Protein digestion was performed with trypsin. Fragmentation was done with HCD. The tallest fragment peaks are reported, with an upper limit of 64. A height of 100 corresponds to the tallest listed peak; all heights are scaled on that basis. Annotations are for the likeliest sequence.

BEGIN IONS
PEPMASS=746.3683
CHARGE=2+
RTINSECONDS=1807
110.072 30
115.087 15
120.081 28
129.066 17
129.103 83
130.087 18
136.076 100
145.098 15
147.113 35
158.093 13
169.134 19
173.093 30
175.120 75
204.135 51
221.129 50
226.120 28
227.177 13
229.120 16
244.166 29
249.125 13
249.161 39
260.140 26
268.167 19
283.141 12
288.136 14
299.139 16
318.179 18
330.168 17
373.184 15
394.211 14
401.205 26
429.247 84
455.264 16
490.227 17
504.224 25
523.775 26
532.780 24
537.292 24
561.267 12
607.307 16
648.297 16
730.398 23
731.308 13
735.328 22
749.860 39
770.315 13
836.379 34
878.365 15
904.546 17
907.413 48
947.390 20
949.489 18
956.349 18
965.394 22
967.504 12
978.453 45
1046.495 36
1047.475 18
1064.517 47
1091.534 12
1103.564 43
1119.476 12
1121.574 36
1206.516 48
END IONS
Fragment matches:
  147.11 y1
  318.18 y3
  561.27 y6
  648.30 y7
  735.33 y8
  836.38 y9
  907.41 y10
  978.45 y11
  1091.53 y12
  173.09 b2
  401.21 b4
  129.10 y1-H2O
  130.09 y1-NH3
  268.17 b3-H2O
  145.10 a2
Match: ATLDLAATSSGGEGNK (99%)
Mods: none | Chemical formula: C60H102N18O26 | Precursor error: +0.5 ppm | Intensity explained: 24% | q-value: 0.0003 | Observed mass: 1490.722 Da